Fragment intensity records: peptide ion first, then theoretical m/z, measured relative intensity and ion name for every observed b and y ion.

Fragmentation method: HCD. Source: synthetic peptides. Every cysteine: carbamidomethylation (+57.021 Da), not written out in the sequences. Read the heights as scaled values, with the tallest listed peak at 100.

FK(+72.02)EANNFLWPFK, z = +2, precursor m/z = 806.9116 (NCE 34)
147.113 18 y1
294.181 26 y2
348.192 42 b2
391.234 100 y3
477.234 16 b3
548.271 3 b4
577.313 40 y4
662.314 2 b5
690.397 6 y5
776.357 4 b6
837.466 5 y6
923.426 2 b7
951.509 3 y7
1036.510 1 b8
1065.552 8 y8
1136.589 14 y9
1222.589 1 b9
1265.631 22 y10
1466.710 2 b11

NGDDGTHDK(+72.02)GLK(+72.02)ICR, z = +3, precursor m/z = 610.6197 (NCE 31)
172.072 77 b2
175.119 100 y1
287.099 13 b3
349.130 3 b7^2+
402.126 4 b4
409.731 28 y6^2+
448.234 1 y3
459.147 1 b5
535.213 2 b10^2+
591.755 1 b11^2+
635.832 1 y9^2+
697.254 3 b7
714.867 21 y11^2+
812.281 8 b8
818.455 34 y6
829.894 4 y13^2+
858.404 53 y14^2+
1069.418 4 b10
1182.502 7 b11
1382.618 1 b12

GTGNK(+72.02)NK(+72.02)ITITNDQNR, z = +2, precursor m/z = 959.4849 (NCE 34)
159.076 3 b2
175.119 17 y1
289.162 6 y2
330.141 5 b4
417.220 28 y3
530.257 10 b5
532.247 8 y4
644.300 5 b6
646.290 15 y5
747.338 54 y6
844.416 6 b7
860.422 24 y7
957.500 4 b8
961.470 100 y8
1058.548 5 b9
1074.554 51 y9
1274.670 21 y10
1388.713 24 y11
1588.829 3 y12

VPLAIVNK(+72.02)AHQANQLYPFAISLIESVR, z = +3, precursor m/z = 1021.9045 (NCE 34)
175.119 32 y1
197.128 15 b2
310.213 5 b3
361.219 13 y3
381.250 21 b4
494.334 18 b5
714.902 6 b13^2+
778.931 12 b14^2+
803.462 20 y7
916.546 10 y8
987.583 14 y9
1134.652 12 y10
1231.704 100 y11
1394.768 23 y12
1395.763 33 b25^2+
1556.854 7 b14

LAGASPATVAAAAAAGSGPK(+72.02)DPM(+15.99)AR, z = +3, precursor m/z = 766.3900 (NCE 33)
175.119 17 y1
185.128 24 b2
242.150 38 b3
246.156 7 y2
313.187 11 b4
400.219 6 b5
451.724 48 y7^2+
480.234 30 y8^2+
490.244 100 y4
552.261 3 y10^2+
605.271 32 y5
669.357 11 b8
805.387 8 y6
839.462 22 b10
902.440 49 y7
910.499 18 b11
949.475 28 y20^2+
959.461 34 y8
981.536 23 b12
1046.494 19 y9
1052.573 11 b13
1103.515 54 y10
1174.552 23 y11
1245.589 13 y12
1316.626 8 y13